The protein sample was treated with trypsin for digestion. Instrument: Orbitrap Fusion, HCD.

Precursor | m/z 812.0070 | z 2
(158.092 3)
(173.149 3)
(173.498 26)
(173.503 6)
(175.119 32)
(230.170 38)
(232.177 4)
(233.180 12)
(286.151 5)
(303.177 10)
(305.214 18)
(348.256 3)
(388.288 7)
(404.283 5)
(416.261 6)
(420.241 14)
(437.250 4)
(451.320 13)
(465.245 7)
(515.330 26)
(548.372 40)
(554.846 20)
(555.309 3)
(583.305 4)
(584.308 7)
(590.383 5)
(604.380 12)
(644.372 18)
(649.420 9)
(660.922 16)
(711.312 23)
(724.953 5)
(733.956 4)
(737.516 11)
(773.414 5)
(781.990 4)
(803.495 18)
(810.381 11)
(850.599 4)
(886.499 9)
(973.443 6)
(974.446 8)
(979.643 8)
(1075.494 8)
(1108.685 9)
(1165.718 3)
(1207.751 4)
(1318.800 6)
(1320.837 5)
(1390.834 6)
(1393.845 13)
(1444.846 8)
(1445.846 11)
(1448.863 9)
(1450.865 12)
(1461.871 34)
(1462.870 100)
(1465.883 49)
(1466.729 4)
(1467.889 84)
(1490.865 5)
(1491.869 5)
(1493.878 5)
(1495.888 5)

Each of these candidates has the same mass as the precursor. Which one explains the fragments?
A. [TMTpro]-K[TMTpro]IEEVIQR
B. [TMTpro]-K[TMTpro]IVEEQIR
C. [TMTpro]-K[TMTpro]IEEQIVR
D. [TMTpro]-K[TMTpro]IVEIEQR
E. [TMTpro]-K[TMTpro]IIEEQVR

The answer is A, [TMTpro]-K[TMTpro]IEEVIQR.

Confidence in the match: very high
Assignments: y1-NH3 = 158.092, y1 = 175.119, y2-NH3 = 286.151, y2 = 303.177, cleaved tag = 305.214, y3 = 416.261, y4 = 515.330, b4^2+ = 554.846, b5^2+ = 604.380, y5 = 644.372, b6^2+ = 660.922, b7^2+ = 724.953, b1 = 737.516, y6 = 773.414, parent-NH3^2+ = 803.495, b2 = 850.599, y7 = 886.499, b3 = 979.643, b4 = 1108.685, b5 = 1207.751, b6 = 1320.837
Apparently also in the isolation window: [TMTpro]-C[Carbamidomethyl]MDVYTPK[TMTpro] [z=2] - y1 = 451.320, y2 = 548.372, y3 = 649.420, b3 = 711.312, b4 = 810.381, b5 = 973.443